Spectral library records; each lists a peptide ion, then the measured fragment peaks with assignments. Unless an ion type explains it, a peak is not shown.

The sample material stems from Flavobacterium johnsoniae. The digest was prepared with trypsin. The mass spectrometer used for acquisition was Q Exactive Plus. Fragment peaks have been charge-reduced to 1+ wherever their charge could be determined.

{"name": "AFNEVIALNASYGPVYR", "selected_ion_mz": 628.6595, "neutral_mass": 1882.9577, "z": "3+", "msms": [[136.076,34,"Imm-Y"],[157.133,5,"internal IA-CO"],[158.093,6,"y1-NH3"],[175.119,6,"y1"],[185.129,7,"internal IA"],[186.087,5,"internal NA"],[191.118,27,"a2"],[213.159,4,"internal VI"],[216.097,6,"internal NE-CO"],[219.113,12,"b2"],[228.134,5,"internal LN"],[244.092,17,"internal NE"],[267.655,12,"y4++"],[284.197,4,"internal VIA"],[299.171,9,"internal ALN"],[333.155,5,"b3"],[338.182,6,"y2"],[343.162,16,"internal NEV"],[437.252,7,"y3"],[456.247,5,"internal NEVI"],[462.197,14,"b4"],[534.303,27,"y4"],[561.265,14,"b5"],[574.296,8,"y5-NH3"],[591.325,100,"y5"],[674.350,7,"b6"],[728.364,5,"b7-NH3"],[745.386,14,"b7"],[754.389,72,"y6"],[841.421,79,"y7"],[858.464,5,"b8"],[912.452,33,"y8"],[1026.500,34,"y9"],[1122.550,4,"y10-NH3"],[1139.592,7,"y10"],[1210.619,8,"y11"]]}
How sure: 0.99